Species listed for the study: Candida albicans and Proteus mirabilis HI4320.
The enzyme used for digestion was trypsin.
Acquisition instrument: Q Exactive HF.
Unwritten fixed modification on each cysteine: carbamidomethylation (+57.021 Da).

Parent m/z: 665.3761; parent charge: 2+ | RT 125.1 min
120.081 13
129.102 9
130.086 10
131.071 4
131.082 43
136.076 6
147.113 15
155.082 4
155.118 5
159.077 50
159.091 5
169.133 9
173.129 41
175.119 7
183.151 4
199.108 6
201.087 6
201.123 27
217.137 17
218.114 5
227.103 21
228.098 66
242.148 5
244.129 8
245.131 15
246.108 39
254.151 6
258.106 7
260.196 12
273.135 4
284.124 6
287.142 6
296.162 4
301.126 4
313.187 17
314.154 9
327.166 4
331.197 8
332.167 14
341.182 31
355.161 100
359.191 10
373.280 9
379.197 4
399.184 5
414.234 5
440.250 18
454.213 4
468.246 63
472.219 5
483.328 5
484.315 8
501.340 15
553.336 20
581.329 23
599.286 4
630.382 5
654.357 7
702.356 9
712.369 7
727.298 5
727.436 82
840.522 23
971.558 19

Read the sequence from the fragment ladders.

The precursor is at m/z 665.3761, its charge is 2+, and its neutral mass is 1328.738 Da.

In the y series, reading runs from the C-terminus and begins at water plus a proton (19.018):
y1 147.113: +128.095 = K
y2 260.196: +113.083 = L/I
y3 373.280: +113.084 = L/I
y4 501.340: +128.060 = Q
y5 630.382: +129.042 = E
y6 727.436: +97.054 = P
y7 840.522: +113.086 = L/I
y8 971.558: +131.036 = M
Step from the final y ion to the whole peptide (MH+): 358.19 = an unassigned stretch

b fragments, read from the N-terminus, starting with one proton (1.007):
b2 159.077: +158.070 = maybe A + S, or G + T; order not shown
b3 246.108: +87.031 = S
b4 359.191: +113.083 = L/I

Sequence with mass gaps: [gap 158.070]SLMLPEQLLK. L = Leu or Ile.

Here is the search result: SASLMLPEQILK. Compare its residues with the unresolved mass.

- SA: calculated 158.069, observed 158.070
Total: 1328.737 Da calculated, 1328.738 Da from the precursor.

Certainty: 99%
Fragment matches: y1-H2O 129.102, y1-NH3 130.086, a2 131.082, y1 147.113, b2 159.077, internal-SL-CO 173.129, internal-PE-CO 199.108, internal-SL 201.123, internal-LM-CO 217.137, a3 218.114, internal-PE 227.103, b3-H2O 228.098, internal-QI 242.148, internal-LM 245.131, b3 246.108, y2 260.196, internal-SLM-H2O 314.154, a4 331.197, internal-SLM 332.167, b4-H2O 341.182, internal-PEQ 355.161, b4 359.191, y3 373.280, internal-LPEQ 468.246, b5-H2O 472.219, y4-H2O 483.328, y4-NH3 484.315, y4 501.340, internal-PEQIL 581.329, y5 630.382, y6 727.436, y7 840.522, y8 971.558